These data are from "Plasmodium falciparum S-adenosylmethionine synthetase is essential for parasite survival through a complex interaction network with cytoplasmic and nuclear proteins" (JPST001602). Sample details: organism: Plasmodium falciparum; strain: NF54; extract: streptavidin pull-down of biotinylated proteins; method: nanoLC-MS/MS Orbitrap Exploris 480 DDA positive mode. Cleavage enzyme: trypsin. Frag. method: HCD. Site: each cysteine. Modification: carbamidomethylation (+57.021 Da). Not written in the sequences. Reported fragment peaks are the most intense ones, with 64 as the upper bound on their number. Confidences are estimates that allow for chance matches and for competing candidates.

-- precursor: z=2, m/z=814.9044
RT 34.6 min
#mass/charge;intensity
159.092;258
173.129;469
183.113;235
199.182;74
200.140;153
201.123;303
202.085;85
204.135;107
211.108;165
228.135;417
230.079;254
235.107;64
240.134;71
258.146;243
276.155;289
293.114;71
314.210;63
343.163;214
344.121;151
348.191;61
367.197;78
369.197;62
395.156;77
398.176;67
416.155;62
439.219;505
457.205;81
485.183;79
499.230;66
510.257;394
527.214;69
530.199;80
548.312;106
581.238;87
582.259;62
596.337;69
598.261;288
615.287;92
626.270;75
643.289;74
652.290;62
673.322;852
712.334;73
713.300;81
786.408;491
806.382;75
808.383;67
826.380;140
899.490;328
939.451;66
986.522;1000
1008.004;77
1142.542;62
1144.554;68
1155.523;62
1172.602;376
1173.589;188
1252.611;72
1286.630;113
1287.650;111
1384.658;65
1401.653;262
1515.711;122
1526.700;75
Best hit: INDNWSLIYAYEK - almost certain
Elemental formula: C76H109N17O23 | Theoretical neutral mass: 1627.7882 Da | Backbone bonds with an ion: 11 of 12 | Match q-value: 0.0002 | Neutral mass: 1627.794 Da | Stretches of unproven order: E12-K13
Matched peaks:
ion	m/z
Imm-W	159.092
int SL-28	173.129
int SL-18	183.113
a(2)	200.140
int SL	201.123
int ND-28	202.085
b(2)-17	211.108
b(2)	228.135
int ND	230.079
int YA	235.107
y(2)-18	258.146
y(2)	276.155
int YE	293.114
int SLI	314.210
b(3)	343.163
int NDN	344.121
int IYA	348.191
int DNW	416.155
y(3)	439.219
b(4)	457.205
y(4)	510.257
int YAYE	527.214
int NDNW	530.199
a(5)	615.287
b(5)	643.289
y(5)	673.322
y(6)	786.408
precursor-17^2	806.382
b(7)-17	826.380
y(7)	899.490
b(8)-17	939.451
y(8)	986.522
y(9)	1172.602
y(11)-17	1384.658
y(12)	1515.711